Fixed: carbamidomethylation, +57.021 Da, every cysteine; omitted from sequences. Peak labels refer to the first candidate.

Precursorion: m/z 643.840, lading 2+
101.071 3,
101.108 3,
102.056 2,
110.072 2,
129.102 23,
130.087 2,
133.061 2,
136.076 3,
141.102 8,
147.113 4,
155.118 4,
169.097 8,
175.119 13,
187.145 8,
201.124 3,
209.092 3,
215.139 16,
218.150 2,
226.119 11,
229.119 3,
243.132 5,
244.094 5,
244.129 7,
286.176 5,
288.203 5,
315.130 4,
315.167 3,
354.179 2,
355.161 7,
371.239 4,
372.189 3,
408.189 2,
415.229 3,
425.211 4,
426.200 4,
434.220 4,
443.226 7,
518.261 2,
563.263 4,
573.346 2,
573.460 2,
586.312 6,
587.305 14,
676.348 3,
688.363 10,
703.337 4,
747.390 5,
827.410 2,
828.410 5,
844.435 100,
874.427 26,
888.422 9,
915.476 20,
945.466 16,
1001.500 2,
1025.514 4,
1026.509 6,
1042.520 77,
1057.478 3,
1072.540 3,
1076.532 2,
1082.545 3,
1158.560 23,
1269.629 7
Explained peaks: 147.113 = y1 +K; 218.150 = y2 +A; 518.261 = y5 +GEN; 703.337 = y7 +GQ; 888.422 = y9 +GQ; 1001.500 = y10 +L; 1072.540 = y11 +A; 215.139 = b2 +TL; 286.176 = b3 +A; 129.102 = y1-18; 130.087 = y1-17; 201.124 = y2-17; 315.167 = y3-17; 443.226 = y4-18; 187.145 = a2; 101.071 = immonium Q; 101.108 = immonium K; 102.056 = immonium E
Sequence: TLALGQGQGENAK (confidence 0.90)
Mods: none; Elemental formula: C53H91N17O20; Explained intensity: 18%; From protein: Dynein heavy chain, putative (Tb08.28L1.260, Q57YY8); Protein positions: 4095-4107; Species: Trypanosoma brucei

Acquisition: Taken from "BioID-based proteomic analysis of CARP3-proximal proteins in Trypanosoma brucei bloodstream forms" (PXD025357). Sample species: Trypanosoma brucei. BioID streptavidin enrichment; short SDS-PAGE single band, reduction, alkylation, in-gel trypsin digest; nanoLC C18 108 min gradient on Q Exactive, positive mode, top-12 data-dependent HCD. Experimental condition: material: cells; time: bloodstream form. The digest was prepared with trypsin. Tandem mass spectra were obtained on Q Exactive. The software merged each recognised isotope cluster into one peak at charge 1.